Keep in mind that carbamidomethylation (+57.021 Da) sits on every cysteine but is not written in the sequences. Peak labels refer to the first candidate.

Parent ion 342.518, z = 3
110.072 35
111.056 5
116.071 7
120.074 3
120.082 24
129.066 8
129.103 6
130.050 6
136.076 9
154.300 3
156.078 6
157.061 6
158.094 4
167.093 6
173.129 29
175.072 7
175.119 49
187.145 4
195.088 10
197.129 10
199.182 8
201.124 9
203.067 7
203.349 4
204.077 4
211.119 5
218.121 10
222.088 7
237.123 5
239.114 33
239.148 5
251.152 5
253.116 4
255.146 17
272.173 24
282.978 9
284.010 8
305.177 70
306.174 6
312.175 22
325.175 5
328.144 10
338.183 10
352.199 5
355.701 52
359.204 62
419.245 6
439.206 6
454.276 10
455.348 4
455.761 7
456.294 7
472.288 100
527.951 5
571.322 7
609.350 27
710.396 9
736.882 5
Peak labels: 175.119: y1+ +R, 272.173: y2+ +P, 359.204: y3+ +S, 472.288: y4+ +I, 609.350: y5+ +H, 305.177: y5++, 710.396: y6+ +T, 355.701: y6++, 455.761: y8++ +SL, 203.067: b2+ +N(deam)S, 158.094: y1-NH3+, 255.146: y2-NH3+, 454.276: y4-H2O+, 175.072: a2+, 173.129: int. SL-CO, 201.124: int. SL, 211.119: int. TH-CO, 239.114: int. TH, 251.152: int. HI, 338.183: int. HIS, 352.199: int. LTH, 110.072: imm(H)
Top hit: N(deam)SLTHISPR (99%)
Modified residues: deamidation on N1 | Molecular formula: C43H72N14O15 | Theoretical neutral mass: 1024.5302 Da | Cleavages seen: 8 of 8 | Source protein: Leucine-rich repeat-containing protein 15 (LRRC15, Q8TF66) | Protein positions: 183-191

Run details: Sample source (organism): Homo sapiens. Proteins were digested with trypsin. Fragmentation used: HCD.